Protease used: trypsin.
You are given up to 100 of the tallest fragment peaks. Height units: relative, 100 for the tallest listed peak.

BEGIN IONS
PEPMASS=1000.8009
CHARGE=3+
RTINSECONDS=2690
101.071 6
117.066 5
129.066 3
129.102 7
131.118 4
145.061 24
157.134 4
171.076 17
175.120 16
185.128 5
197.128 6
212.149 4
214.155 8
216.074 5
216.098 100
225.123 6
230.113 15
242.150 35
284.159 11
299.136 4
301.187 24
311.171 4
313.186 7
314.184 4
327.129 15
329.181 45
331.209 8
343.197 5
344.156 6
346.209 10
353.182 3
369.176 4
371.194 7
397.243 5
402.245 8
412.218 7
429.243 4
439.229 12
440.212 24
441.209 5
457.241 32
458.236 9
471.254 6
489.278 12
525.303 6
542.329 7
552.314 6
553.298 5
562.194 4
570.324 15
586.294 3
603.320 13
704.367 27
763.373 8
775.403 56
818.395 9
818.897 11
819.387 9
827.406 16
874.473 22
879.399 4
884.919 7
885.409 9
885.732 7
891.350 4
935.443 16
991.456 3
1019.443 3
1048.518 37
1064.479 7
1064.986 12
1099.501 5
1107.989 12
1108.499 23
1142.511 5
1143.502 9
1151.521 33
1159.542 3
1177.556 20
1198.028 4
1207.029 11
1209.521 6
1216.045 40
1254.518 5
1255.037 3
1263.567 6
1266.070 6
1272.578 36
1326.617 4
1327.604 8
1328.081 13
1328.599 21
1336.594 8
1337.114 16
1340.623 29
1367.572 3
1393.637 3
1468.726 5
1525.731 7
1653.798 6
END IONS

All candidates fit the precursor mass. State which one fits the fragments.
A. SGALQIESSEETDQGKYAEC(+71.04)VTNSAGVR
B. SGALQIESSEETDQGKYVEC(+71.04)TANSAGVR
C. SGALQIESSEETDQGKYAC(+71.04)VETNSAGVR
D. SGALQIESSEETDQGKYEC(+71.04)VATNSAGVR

D, that is, SGALQIESSEETDQGKYEC(+71.04)VATNSAGVR. Matched b and y ions: 27 for A, 26 for B, 26 for C and 29 for D.

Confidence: 90%
Fragment assignments: Imm-Q at 101.071 | a2 at 117.066 | internal-GA at 129.066 | b2 at 145.061 | internal-AL-CO at 157.134 | y1 at 175.120 | internal-AL at 185.128 | internal-LQ-CO at 214.155 | b3 at 216.098 | internal-LQ at 242.150 | a4 at 301.187 | b4-H2O at 311.171 | internal-ALQ at 313.186 | y3-NH3 at 314.184 | b4 at 329.181 | y3 at 331.209 | internal-QIE-H2O at 353.182 | internal-QIE at 371.194 | y4 at 402.245 | a5 at 429.243 | b5-H2O at 439.229 | b5-NH3 at 440.212 | b5 at 457.241 | y5 at 489.278 | a6 at 542.329 | b6-H2O at 552.314 | b6-NH3 at 553.298 | b6 at 570.324 | y6-NH3 at 586.294 | y6 at 603.320 | y7 at 704.367 | y14++ at 763.373 | y8 at 775.403 | y15-H2O++ at 818.395 | y15-NH3++ at 818.897 | y15++ at 827.406 | y9 at 874.473 | y16++ at 884.919 | y17++ at 935.443 | y18-NH3++ at 991.456 | y10 at 1048.518 | y19++ at 1064.479 | y19++ iso1 at 1064.986 | y20++ at 1107.989 | y20++ iso1 at 1108.499 | y21-H2O++ at 1142.511 | y21++ at 1151.521 | y11-H2O at 1159.542 | y11 at 1177.556 | y22-H2O++ at 1207.029 | y22++ at 1216.045 | y23-H2O++ at 1263.567 | y23++ at 1272.578 | y24-H2O++ at 1327.604 | y24-NH3++ at 1328.081 | y24++ at 1336.594 | y12 at 1340.623 | y13 at 1468.726 | y14 at 1525.731 | y15 at 1653.798